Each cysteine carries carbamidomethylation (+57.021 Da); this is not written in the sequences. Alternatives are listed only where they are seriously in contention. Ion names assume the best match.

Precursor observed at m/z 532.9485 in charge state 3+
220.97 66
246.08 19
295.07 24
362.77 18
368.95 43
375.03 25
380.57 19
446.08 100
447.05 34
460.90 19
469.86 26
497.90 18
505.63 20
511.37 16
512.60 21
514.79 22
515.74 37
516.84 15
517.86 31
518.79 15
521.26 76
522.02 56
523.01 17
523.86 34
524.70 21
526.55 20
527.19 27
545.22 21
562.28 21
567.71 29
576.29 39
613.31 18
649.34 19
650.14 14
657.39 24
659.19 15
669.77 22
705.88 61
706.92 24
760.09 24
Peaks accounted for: 446.08 = y4, 705.88 = y13 2+, 576.29 = b10 2+, 447.05 = y4 iso1, 517.86 = b9-H2O 2+, 469.86 = b8 2+, 375.03 = y3, 657.39 = y12 2+, 760.09 = y7, 545.22 = y5, 526.55 = b9 2+, 246.08 = y2, 380.57 = y7 2+, 362.77 = b6 2+, 659.19 = y6
Top candidate: WPGFHVITNVAEAR
Estimated confidence: 99%
Modifications: none | Neutral mass: 1595.824 Da

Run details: Proteins were cut into peptides with trypsin. Fragmentation = CID. Fragments were measured at unit resolution, so match them within 0.5 m/z.